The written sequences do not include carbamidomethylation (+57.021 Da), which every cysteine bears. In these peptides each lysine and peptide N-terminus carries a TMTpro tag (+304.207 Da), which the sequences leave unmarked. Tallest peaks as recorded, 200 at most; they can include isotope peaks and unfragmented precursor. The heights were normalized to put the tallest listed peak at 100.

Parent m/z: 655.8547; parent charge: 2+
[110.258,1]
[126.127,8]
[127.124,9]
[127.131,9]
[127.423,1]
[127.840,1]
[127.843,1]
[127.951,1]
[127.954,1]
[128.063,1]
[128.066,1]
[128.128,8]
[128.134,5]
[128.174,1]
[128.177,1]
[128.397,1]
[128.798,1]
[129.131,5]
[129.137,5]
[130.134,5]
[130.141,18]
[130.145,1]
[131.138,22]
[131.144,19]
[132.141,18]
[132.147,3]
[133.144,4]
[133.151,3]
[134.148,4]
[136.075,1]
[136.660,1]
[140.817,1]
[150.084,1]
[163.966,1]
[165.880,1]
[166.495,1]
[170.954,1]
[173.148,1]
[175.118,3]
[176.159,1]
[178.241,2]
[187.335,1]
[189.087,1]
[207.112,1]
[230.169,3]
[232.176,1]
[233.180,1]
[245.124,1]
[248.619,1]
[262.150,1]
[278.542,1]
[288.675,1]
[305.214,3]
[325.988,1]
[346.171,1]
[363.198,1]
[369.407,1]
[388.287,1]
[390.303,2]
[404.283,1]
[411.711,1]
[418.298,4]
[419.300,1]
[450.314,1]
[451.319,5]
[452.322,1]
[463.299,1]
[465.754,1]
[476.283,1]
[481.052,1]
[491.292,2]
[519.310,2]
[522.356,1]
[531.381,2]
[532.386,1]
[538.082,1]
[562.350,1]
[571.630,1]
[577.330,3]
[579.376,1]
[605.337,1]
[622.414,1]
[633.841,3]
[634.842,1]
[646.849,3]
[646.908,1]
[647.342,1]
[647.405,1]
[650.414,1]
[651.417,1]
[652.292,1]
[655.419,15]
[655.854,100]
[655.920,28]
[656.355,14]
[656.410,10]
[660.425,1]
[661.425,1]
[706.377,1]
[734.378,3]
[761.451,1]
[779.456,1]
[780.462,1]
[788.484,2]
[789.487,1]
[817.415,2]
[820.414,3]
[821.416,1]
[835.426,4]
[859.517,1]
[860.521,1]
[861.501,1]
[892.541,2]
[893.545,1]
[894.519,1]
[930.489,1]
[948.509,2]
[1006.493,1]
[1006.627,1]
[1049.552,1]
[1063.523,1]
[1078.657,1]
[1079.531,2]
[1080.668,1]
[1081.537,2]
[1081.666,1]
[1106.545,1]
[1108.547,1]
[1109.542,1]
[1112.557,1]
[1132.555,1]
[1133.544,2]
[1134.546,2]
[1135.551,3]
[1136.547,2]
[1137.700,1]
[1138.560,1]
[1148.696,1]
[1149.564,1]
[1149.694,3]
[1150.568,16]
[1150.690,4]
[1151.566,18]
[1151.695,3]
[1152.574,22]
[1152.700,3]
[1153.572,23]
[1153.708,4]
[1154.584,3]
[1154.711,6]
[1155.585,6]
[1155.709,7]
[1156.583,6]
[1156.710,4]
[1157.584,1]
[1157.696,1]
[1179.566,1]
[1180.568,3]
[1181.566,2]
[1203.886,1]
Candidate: WNETLTSR
Chance of being right: 90%
Could also be: none found
Modified residues: only the fixed ones
Calculated monoisotopic mass: 1309.6951 Da
Precursor error: -0.2 ppm
Bonds covered: 7 of 7
Source protein: ATP synthase peripheral stalk subunit d, mitochondrial (ATP5PD, O75947)
Specificity: one end was not made by the enzyme
What each peak is:
reporter	126.127
reporter	127.124
reporter	127.131
reporter	128.128
reporter	128.134
reporter	129.131
reporter	129.137
reporter	130.134
reporter	130.141
reporter	130.145
reporter	131.138
reporter	131.144
reporter	132.141
reporter	132.147
reporter	133.144
reporter	133.151
reporter	134.148
y1	175.118
y2-NH3	245.124
y2	262.150
intact tag	305.214
y3-NH3	346.171
y3	363.198
a1	463.299
y4	476.283
b1	491.292
y5	577.330
b2	605.337
prec-H2O²⁺	646.849
prec-NH3²⁺	647.342
prec²⁺	655.854
prec²⁺ 13C	656.355
y6	706.377
b3	734.378
b4-H2O	817.415
y7	820.414
y7 13C	821.416
b4	835.426
b5	948.509
b6	1049.552

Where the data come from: In terms of species, the sample is from Homo sapiens. Conditions of this sample: strain: GSC456; material: glioblastoma stem cells; health: glioblastoma; fraction: 04. The proteins had been digested by trypsin. Spectra were acquired by HCD fragmentation; the instrument was Orbitrap Fusion Lumos.